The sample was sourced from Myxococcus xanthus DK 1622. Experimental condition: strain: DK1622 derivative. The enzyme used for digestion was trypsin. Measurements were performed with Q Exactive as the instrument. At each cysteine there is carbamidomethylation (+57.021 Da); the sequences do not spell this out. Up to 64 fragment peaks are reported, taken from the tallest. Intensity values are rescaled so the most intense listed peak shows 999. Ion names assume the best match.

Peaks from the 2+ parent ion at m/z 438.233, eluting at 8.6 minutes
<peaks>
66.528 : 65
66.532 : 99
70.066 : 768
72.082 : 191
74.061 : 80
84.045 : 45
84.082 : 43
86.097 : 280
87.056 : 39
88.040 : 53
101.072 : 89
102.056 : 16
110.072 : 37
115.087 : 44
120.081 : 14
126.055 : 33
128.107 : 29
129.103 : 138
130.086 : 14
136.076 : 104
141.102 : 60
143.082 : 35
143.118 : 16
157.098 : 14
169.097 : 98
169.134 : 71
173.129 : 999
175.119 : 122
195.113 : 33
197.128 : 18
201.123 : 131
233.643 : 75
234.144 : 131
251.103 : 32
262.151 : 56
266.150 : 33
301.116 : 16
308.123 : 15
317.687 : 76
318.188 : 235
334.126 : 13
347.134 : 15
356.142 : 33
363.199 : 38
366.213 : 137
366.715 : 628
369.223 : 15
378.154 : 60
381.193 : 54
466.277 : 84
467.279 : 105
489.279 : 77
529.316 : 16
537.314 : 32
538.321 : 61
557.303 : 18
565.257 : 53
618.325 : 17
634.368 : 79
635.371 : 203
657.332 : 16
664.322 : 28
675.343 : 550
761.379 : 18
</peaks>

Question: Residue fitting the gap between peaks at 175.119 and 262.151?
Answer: Measured gap 87.032 versus residue mass 87.032: a match to serine (S).

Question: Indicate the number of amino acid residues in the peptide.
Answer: A total of 8 residues.

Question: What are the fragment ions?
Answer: y1+ at 175.119 | y2+ at 262.151 | y4+ at 489.279 | y5+ at 618.325 | y6+ at 675.343 | b2+ at 201.123 | y6-H2O+ at 657.332 | a1+ at 74.061 | a2+ at 173.129 | int. GEN at 301.116 | imm(V) at 72.082 | imm(E-H2O) at 84.045 | imm(L/I) at 86.097 | imm(N) at 87.056 | imm(E) at 102.056

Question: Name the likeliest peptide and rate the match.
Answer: TVGENISR
Certainty: secure, 99%
Probably mixed in: AAPPAPPPR (2+, m/z 437.25): b2+ at 143.082 | y3+ at 369.223 | y4+ at 466.277 | y5+ at 537.314 | y6+ at 634.368